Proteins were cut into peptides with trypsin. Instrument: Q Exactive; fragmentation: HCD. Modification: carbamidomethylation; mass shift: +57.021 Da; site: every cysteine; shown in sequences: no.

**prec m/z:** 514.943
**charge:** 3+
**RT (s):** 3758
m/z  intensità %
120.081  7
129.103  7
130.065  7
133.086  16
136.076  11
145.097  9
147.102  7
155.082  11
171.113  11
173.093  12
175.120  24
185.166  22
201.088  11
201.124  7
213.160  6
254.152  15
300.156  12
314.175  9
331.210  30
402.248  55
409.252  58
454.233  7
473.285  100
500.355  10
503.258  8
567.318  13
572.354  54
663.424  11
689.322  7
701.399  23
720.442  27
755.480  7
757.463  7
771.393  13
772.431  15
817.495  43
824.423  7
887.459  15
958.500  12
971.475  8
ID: ATVAELADAEVAAGVR, probability 99%
Chemical formula: C65H111N19O24
Monoisotopic mass: 1541.8049 Da
Share of listed intensity explained: 64%
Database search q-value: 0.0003
Measured neutral mass: 1541.807 Da
Order not fixed by the main ion series: A1-T2, V3-L6, G14-V15
Peak identities: 145.097 (a2), 155.082 (b2-H2O), 171.113 (int(VA)), 173.093 (b2), 175.120 (y1), 201.088 (int(AE)), 201.124 (int(TV)), 254.152 (b3-H2O), 300.156 (int(VAE)), 314.175 (int(AEL)), 331.210 (y3), 402.248 (y4), 454.233 (b5-H2O), 473.285 (y5), 567.318 (b6-H2O), 572.354 (y6), 701.399 (y7), 771.393 (b8), 772.431 (y8), 824.423 (b9-H2O), 887.459 (y9), 958.500 (y10), 971.475 (b10)